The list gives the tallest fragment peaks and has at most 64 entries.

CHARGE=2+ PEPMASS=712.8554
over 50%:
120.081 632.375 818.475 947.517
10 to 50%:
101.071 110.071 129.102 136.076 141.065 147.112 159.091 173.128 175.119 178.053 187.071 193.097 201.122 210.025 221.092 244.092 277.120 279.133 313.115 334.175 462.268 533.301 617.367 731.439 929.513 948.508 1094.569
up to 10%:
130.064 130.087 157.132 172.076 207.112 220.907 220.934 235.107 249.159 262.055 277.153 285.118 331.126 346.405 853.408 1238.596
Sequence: ADGSFESVVASSLR (prob. 99%)
PTMs: none
Molecular formula: C60H97N17O23
Calculated mass: 1423.6943 Da
Error: +1.3 ppm
Backbone bonds with an ion: 10 of 13
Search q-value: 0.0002
Residues whose order the peaks leave open: A1-D2, S11-L13
Labelled peaks: 120.081 = immonium F, 173.128 = int(SL-CO), 175.119 = y1, 187.071 = b2, 201.122 = int(SL), 207.112 = int(SF-CO), 235.107 = int(SF), 244.092 = b3, 277.120 = int(FE), 313.115 = b4-H2O, 331.126 = b4, 462.268 = y4, 533.301 = y5, 632.375 = y6, 731.439 = y7, 818.475 = y8, 929.513 = y9-H2O, 947.517 = y9, 1094.569 = y10

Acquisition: The protease here was trypsin. MS instrument: Orbitrap Fusion. Fragment m/z values are singly charged equivalents where a charge could be assigned, and as recorded otherwise.